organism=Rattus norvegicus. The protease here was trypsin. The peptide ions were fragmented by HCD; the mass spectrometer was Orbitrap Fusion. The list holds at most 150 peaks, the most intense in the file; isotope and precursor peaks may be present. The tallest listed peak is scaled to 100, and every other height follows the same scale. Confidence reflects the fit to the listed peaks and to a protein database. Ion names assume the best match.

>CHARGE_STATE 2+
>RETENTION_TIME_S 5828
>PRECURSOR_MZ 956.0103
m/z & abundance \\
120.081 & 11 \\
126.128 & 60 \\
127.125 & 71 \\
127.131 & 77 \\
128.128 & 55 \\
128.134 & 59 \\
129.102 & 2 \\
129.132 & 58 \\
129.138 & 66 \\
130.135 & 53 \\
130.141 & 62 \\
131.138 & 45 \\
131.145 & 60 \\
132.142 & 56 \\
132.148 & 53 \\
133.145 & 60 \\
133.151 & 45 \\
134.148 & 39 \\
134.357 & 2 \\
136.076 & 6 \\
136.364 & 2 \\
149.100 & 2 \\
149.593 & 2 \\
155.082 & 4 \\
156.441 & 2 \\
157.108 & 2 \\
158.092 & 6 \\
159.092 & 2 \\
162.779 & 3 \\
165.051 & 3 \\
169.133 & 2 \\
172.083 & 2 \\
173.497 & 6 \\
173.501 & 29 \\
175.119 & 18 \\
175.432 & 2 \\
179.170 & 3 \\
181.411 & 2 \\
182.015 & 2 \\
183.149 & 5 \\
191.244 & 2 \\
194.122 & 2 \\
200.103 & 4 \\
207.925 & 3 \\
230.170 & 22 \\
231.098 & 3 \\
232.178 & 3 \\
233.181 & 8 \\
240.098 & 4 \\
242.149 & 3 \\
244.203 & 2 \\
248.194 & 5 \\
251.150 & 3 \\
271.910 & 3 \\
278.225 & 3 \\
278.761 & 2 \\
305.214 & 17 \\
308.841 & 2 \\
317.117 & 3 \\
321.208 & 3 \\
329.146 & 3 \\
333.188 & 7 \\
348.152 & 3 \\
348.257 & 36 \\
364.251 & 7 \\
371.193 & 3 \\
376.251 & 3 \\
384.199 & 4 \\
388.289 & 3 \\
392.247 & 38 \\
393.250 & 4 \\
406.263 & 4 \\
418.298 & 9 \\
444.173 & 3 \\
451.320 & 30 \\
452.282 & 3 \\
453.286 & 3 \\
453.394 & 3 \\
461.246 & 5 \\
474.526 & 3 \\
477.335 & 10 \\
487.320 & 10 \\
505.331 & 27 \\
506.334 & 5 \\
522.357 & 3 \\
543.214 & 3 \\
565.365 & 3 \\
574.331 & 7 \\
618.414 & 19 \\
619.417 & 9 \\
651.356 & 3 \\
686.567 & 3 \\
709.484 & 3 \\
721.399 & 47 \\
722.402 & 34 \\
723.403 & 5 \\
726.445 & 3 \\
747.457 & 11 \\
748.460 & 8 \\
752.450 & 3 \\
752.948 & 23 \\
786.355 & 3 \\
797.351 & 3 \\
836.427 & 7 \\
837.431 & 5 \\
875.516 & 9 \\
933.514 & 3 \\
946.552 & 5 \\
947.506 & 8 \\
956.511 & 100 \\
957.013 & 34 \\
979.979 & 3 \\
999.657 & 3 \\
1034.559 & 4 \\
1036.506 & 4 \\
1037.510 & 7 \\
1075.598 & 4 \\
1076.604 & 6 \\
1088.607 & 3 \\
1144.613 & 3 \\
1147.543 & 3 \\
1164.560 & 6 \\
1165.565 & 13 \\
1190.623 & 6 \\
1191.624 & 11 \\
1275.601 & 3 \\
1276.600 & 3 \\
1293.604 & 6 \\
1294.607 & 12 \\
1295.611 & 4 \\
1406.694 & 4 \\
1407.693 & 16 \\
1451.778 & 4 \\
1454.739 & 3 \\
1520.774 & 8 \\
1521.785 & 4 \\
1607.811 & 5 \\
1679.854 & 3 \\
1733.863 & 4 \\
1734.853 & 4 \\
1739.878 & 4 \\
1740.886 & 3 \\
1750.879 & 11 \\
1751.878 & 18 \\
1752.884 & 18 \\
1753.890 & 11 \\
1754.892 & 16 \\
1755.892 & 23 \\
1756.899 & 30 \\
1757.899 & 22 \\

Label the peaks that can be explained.
- immonium F, 120.08
- reporter ion, 126.13
- reporter ion, 127.13
- reporter ion, 127.13
- reporter ion, 128.13
- reporter ion, 128.13
- reporter ion, 129.13
- reporter ion, 129.14
- reporter ion, 130.14
- reporter ion, 130.14
- reporter ion, 131.14
- reporter ion, 131.15
- reporter ion, 132.14
- reporter ion, 132.15
- reporter ion, 133.15
- reporter ion, 133.15
- reporter ion, 134.15
- y(1)-H2O, 157.11
- y(1)-NH3, 158.09
- y(1), 175.12
- whole tag, 305.21
- internal-EQA, 329.15
- y(3), 333.19
- a(1), 364.25
- internal-IEQ, 371.19
- b(1), 392.25
- b(1) M+1, 393.25
- internal-QAED, 444.17
- y(4), 461.25
- a(2), 477.34
- b(2)-H2O, 487.32
- b(2), 505.33
- b(2) M+1, 506.33
- y(5), 574.33
- b(3), 618.41
- b(3) M+1, 619.42
- y(6), 721.40
- y(6) M+1, 722.40
- y(6) M+2, 723.40
- b(4), 747.46
- b(4) M+1, 748.46
- y(7), 836.43
- y(7) M+1, 837.43
- b(5), 875.52
- b(6), 946.55
- precursor-NH3++, 947.51
- y(9), 1036.51
- b(7), 1075.60
- y(10)-NH3, 1147.54
- y(10), 1164.56
- b(8), 1190.62
- y(11)-H2O, 1275.60
- y(11)-H2O M+1, 1276.60
- y(11), 1293.60
- y(12), 1406.69

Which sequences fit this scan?
[TMTpro]-SIIEQAEDFLQASR (confidence 0.99)